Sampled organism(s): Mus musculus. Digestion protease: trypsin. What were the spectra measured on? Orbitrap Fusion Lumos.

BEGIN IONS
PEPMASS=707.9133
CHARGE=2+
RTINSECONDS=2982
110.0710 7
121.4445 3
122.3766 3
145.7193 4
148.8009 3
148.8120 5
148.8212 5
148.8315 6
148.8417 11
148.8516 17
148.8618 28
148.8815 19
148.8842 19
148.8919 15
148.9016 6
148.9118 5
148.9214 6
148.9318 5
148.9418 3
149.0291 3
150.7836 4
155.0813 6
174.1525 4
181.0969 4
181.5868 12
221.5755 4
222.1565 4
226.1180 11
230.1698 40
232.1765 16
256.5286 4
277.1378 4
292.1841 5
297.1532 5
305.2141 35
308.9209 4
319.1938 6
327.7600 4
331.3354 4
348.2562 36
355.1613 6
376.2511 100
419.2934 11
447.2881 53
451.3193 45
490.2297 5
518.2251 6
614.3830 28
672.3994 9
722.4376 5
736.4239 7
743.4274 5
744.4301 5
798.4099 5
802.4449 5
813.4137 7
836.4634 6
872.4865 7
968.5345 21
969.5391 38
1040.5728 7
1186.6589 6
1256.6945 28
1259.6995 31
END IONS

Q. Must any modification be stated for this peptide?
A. Yes, the peptide has a TMTpro tag on the N-terminus and a TMTpro tag on K8.

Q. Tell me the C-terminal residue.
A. Lysine (K).

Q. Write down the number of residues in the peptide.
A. Number of residues: 8.

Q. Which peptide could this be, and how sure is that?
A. (tmtpro)-AAPGAEYK(tmtpro) (confidence 0.95)

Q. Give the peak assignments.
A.
226.1180,internal-APG
297.1532,internal-APGA
305.2141,tag ion
348.2562,a1
355.1613,internal-PGAE
376.2511,b1
419.2934,a2
447.2881,b2
451.3193,y1
518.2251,internal-PGAEY
614.3830,y2
672.3994,b5
743.4274,y3
968.5345,y6